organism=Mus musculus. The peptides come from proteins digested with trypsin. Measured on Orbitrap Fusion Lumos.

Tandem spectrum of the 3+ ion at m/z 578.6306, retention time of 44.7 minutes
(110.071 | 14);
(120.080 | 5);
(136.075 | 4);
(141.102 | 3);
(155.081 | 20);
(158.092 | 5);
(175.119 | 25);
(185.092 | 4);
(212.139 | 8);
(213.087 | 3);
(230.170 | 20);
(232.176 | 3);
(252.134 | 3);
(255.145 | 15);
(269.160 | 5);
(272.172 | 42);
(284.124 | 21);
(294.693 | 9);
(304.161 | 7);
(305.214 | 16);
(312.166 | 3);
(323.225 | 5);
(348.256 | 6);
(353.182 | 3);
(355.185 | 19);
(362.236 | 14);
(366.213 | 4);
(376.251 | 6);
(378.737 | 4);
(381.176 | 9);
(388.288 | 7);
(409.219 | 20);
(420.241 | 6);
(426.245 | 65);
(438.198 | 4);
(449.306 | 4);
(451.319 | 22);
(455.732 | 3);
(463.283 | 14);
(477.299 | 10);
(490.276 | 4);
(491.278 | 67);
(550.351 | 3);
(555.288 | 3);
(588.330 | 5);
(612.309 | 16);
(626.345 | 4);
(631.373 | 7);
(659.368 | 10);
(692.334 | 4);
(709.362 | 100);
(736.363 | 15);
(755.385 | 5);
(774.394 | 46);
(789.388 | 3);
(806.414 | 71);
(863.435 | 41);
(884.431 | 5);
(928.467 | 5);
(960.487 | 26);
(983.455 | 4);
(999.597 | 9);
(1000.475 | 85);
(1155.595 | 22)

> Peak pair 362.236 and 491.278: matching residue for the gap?
The peaks are 129.042 apart, matching glutamate (E) with residue mass 129.043.

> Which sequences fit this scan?
(tmtpro)-GEPADPGPPGEPGPR
Confidence: 0.99
Other candidates: none

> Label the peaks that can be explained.
y_1 175.119
y_2 272.172
y_4 426.245
y_5 555.288
y_6 612.309
y_7 709.362
y_7^2 355.185
y_8 806.414
y_9 863.435
y_10 960.487
b_1 362.236
b_2 491.278
b_3 588.330
b_4 659.368
b_5 774.394
b_7 928.467
y_1-NH3 158.092
y_2-NH3 255.145
y_3-NH3 312.166
y_4-NH3 409.219
y_7-NH3 692.334
y_8-NH3 789.388
a_2 463.283
a_4 631.373
internal PG 155.081
internal DP-CO 185.092
internal DP 213.087
internal PGP 252.134
internal PAD 284.124
internal PADP 381.176
internal PADPG 438.198
tag ion 305.214